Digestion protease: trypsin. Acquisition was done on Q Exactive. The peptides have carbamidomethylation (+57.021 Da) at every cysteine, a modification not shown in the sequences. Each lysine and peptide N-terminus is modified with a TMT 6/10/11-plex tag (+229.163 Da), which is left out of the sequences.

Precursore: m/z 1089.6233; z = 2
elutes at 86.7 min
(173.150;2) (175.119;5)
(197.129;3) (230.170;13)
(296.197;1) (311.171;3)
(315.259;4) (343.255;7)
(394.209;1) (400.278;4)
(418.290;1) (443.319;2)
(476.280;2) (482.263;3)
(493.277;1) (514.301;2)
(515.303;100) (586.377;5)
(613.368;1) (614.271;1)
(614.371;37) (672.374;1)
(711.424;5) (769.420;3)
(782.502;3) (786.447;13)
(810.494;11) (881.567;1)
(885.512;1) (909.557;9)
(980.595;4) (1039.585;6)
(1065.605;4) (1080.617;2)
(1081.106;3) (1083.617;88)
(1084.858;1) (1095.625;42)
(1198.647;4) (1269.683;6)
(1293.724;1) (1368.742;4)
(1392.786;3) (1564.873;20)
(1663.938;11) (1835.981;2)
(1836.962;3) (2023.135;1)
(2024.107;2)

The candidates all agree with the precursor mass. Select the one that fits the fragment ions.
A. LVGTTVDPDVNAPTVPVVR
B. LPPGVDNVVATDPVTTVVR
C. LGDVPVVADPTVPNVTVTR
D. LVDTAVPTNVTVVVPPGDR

Choice C (LGDVPVVADPTVPNVTVTR). The counts of b and y ions that match are 3 for A, 3 for B, 22 for C and 3 for D.

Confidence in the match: confident, 99%
Peak identities:
mz,ion
175.12,y1
197.13,VP internal
230.17,tag ion
296.20,VPV internal
311.17,VPN internal
315.26,a1
343.26,b1
400.28,b2
476.28,y4
482.26,PVVAD internal
515.30,b3
586.38,a4
614.37,b4
672.37,y6-17
711.42,b5
769.42,y7-17
782.50,a6
786.45,y7
810.49,b6
881.57,a7
885.51,y8
909.56,b7
980.60,b8
1065.61,y10-18
1080.62,precursor-18^2
1081.11,precursor-17^2
1083.62,y10
1095.63,b9
1198.65,y11
1269.68,y12
1293.72,b11
1368.74,y13
1392.79,b12
1564.87,y15
1663.94,y16
1835.98,y18